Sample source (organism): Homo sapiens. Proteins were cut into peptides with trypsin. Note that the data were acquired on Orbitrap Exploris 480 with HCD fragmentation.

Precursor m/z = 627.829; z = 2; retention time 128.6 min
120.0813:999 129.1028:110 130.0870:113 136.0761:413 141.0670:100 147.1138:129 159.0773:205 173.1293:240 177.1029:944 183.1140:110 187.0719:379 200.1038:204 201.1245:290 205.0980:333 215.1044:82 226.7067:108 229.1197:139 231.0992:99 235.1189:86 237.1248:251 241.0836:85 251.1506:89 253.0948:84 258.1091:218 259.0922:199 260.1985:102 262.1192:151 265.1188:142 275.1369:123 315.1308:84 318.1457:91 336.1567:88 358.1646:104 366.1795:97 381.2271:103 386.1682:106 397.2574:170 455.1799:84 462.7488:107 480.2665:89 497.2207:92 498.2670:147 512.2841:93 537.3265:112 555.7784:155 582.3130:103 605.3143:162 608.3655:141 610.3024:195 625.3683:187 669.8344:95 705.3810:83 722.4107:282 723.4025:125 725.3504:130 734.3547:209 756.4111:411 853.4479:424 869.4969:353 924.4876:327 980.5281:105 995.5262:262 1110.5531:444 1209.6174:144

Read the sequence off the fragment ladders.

The neutral mass calculated from the precursor m/z 627.829 and charge 2+ is 1253.643 Da.

In the y series, reading runs from the C-terminus and begins at water plus a proton (19.018):
y1 147.1138: +128.0960 = K
y2 260.1985: +113.0847 = L/I
y3 397.2574: +137.0589 = H
y4 512.2841: +115.0267 = D
y5 625.3683: +113.0842 = L/I
y6 756.4111: +131.0428 = M
y7 869.4969: +113.0858 = L/I
The last y ion falls 385.15 short of MH+, which corresponds to a gap, left open

The b ladder begins at 1.007 (a proton) and is read from the N-terminus:
b? 187.0719: +186.0646 = a gap that may be W, or A + D, or E + G (this step gives no order)
b? 258.1091: +71.0372 = A
b? 386.1682: +128.0591 = Q

The steps fix [186.0646]AQLMLDHLK, where a mass stands for residues that they leave open. L stands for leucine or isoleucine, which have the same mass.

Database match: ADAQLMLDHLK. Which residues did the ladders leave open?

186.0646: AD, 186.064 by calculation
The peptide's calculated mass is 1253.644 Da.

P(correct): 99%
Matched peaks: 129.10 [y1-H2O] | 130.09 [y1-NH3] | 147.11 [y1] | 159.08 [a2] | 187.07 [b2] | 258.11 [b3] | 260.20 [y2] | 315.13 [int. DAQ] | 366.18 [int. LDH] | 386.17 [b4] | 397.26 [y3] | 497.22 [int. MLDH] | 512.28 [y4] | 625.37 [y5] | 756.41 [y6] | 869.50 [y7] | 980.53 [y8-NH3]